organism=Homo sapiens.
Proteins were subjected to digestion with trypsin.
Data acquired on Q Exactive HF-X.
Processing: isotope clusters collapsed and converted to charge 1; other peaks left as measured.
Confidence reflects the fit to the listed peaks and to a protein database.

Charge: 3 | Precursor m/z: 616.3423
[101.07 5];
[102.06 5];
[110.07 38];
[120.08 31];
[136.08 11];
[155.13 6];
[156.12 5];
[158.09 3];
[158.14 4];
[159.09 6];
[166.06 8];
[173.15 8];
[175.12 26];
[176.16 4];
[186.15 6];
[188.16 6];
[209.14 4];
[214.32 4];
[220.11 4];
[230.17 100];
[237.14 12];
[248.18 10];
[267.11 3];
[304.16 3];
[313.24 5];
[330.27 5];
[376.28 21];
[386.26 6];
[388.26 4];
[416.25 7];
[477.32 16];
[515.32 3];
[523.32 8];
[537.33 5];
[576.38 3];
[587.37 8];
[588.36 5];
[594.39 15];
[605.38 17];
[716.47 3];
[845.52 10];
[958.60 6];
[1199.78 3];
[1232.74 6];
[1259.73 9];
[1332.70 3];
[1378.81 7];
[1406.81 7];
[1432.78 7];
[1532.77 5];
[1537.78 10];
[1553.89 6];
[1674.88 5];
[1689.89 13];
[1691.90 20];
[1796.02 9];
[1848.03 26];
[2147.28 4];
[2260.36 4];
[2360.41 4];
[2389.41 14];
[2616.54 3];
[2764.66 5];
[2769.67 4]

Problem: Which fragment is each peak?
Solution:
- tag ion, 230.17
- imm H, 110.07
- imm F, 120.08
- y1, 175.12
- b6, 1259.73
- b1, 416.25
- b7, 1406.81
- a7, 1378.81
- imm W, 159.09
- imm E, 102.06
- b5 2+, 537.33
- a1, 388.26
- y2, 304.16
- b2, 515.32
- y1-NH3, 158.09
- y8, 1332.70

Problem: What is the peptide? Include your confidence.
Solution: (+229.16)-WVSNK(+229.16)WFHER
Posterior probability: 0.99

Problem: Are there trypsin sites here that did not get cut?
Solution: Yes, 1: after K5.